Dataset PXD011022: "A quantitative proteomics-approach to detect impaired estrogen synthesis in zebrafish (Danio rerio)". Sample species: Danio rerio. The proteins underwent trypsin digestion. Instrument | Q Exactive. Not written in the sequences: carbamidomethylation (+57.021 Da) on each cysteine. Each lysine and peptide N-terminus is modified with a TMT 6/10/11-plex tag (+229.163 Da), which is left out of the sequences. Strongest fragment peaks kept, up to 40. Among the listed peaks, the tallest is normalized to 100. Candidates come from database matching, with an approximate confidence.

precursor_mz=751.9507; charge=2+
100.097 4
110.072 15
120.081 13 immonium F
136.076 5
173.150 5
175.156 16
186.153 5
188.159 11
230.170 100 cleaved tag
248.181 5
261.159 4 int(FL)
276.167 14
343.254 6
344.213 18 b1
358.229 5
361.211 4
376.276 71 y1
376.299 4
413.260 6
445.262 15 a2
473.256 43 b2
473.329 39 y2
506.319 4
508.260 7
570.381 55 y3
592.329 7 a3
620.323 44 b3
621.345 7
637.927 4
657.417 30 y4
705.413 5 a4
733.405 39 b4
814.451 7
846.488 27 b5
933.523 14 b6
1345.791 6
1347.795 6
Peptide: NEFLLSPPK (prob. 0.99)
Modifications: only the fixed ones
Formula: C65[13C]8H117N13[15N]2O18
Mass error: -2.8 ppm
Matched intensity: 78%
Bonds covered: 8 of 8
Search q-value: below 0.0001